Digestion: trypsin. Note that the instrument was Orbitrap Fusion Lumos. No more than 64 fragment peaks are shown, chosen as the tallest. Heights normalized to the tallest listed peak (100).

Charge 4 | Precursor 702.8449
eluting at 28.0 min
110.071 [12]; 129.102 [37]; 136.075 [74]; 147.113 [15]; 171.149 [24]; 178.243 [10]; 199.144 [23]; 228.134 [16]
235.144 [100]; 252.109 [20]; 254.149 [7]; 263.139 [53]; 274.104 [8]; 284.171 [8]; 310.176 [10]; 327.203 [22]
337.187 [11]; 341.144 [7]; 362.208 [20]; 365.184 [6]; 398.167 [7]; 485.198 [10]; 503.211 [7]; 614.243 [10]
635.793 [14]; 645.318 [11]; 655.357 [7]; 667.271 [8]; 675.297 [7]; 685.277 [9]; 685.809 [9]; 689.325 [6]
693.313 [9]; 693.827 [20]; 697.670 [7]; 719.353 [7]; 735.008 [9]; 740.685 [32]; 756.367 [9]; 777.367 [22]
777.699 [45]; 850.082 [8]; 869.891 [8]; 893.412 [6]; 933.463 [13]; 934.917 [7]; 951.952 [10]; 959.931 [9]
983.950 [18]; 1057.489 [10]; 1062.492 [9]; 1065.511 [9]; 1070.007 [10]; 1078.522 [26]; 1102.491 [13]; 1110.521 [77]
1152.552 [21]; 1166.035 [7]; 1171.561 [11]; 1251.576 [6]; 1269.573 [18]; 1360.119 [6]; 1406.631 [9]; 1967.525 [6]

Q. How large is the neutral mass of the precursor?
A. In daltons, 2807.350, from (m/z − 1.00728) × 4.

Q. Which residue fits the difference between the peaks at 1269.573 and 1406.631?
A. A gap of 137.058 fits histidine (H), residue mass 137.059.

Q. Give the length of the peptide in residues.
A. It has 26 residues.

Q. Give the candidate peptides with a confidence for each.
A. YVVVQPGVVEGM(+15.99)KHPDTGEDLNGSHK
ID confidence: 0.99

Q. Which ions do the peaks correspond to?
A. 147.113 y1 | 284.171 y2 | 655.357 y6 | 1057.489 y10 | 1269.573 y12 | 1406.631 y13 | 869.891 y16²⁺ | 983.950 y18²⁺ | 689.325 y19³⁺ | 1110.521 y21²⁺ | 740.685 y21³⁺ | 263.139 b2 | 362.208 b3 | 756.367 b21³⁺ | 129.102 y1-H2O | 951.952 y18-CH4SO²⁺ | 1078.522 y21-CH4SO²⁺ | 1166.035 y22-NH3²⁺ | 235.144 a2 | 171.149 int(VV-CO) | 199.144 int(VV) | 228.134 int(VQ) | 254.149 int(PGV) | 274.104 int(DTG) | 327.203 int(VVQ) | 110.071 imm H | 136.075 imm Y